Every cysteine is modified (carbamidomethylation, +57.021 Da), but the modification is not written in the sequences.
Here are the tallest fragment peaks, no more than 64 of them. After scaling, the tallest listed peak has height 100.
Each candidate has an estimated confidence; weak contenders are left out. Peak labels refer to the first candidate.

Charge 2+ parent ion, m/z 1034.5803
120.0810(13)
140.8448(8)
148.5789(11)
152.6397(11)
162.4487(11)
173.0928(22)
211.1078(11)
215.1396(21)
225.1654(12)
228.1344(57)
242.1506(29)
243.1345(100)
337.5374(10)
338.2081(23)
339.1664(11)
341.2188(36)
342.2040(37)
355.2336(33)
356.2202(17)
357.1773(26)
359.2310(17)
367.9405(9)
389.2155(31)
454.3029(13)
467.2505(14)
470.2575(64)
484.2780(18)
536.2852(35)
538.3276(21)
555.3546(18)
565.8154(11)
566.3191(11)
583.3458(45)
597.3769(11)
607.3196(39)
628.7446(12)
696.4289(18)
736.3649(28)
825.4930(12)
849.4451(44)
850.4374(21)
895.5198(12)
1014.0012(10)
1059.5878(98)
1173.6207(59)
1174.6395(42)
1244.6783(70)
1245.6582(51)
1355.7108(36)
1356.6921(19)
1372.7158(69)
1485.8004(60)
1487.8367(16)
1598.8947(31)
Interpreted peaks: 120.0810 imm(F), 215.1396 a2, 228.1344 int. VQ, 242.1506 int. QL, 243.1345 b2, 338.2081 int. ILE-18, 339.1664 int. EVQ-18, 341.2188 int. VQL, 342.2040 b3, 355.2336 int. QLL, 356.2202 int. ILE, 357.1773 int. EVQ, 389.2155 y4, 454.3029 int. VQLL, 470.2575 b4, 536.2852 y5, 555.3546 a5, 566.3191 b5-17, 583.3458 b5, 607.3196 y6, 696.4289 b6, 736.3649 y7, 849.4451 y8, 895.5198 b8, 1059.5878 y10, 1173.6207 y11, 1244.6783 y12, 1355.7108 y13-17, 1372.7158 y13, 1485.8004 y14, 1598.8947 y15
Likeliest peptide: LEVQLLQANPILEAFGNAK - very high
Modified residues: none
Molecular formula: C94H154N24O28
Monoisotopic mass: 2067.1364 Da
Cleavages seen: 13 of 18
Measured neutral mass: 2067.146 Da

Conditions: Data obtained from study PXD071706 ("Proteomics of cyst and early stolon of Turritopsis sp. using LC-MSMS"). Proteomic comparison of mechanical injury-induced cysts and early stolons of the immortal jellyfish Turritopsis sp., focusing on extracellular signal sensing and translation initiation. Three biological replicates of each stage were analysed label-free. Sample conditions: organism: Turritopsis sp; material: cyst; treatment: mechanical injury. Proteolysis: trypsin. The mass spectrometer used was LTQ Orbitrap, with HCD as the fragmentation method.